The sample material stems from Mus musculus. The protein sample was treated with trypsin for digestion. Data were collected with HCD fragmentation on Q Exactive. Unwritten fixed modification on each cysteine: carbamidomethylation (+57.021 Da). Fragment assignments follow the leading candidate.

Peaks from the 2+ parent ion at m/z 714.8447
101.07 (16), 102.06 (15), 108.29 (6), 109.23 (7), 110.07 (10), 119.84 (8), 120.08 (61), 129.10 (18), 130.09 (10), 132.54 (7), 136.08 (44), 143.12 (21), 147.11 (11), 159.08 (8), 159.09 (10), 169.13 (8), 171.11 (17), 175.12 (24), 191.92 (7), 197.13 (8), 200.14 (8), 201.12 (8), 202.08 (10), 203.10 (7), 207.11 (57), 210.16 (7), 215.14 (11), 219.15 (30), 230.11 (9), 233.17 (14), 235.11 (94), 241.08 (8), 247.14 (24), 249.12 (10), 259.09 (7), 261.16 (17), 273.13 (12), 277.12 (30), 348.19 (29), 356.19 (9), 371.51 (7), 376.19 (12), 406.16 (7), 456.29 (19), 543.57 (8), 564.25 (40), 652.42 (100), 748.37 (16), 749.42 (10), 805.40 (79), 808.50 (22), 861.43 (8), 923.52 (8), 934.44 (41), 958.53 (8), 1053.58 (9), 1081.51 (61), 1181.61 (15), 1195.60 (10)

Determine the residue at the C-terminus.
Arginine (R).

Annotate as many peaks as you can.
immonium E = 102.06, immonium F = 120.08, immonium Y = 136.08, internal-LG-28 = 143.12, internal-LG = 171.11, y1 = 175.12, internal-SN = 202.08, a2 = 207.11, internal-IF-28 = 233.17, b2 = 235.11, internal-FE-28 = 249.12, internal-IF = 261.16, internal-FE = 277.12, b3 = 348.19, y3 = 376.19, y5 = 564.25, y7 = 748.37, y8 = 805.40, y9 = 934.44, y10 = 1081.51

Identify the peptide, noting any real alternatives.
#1 AYIFEGALGMSNR	probable

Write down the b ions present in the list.
b2 and b3.

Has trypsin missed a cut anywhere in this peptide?
No.

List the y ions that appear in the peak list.
y1, y3, y5, y7, y8, y9 and y10.

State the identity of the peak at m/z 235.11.
Ion: b2. m/z: 235.11. Corresponds to the first 2 residues (AY), charge 1+.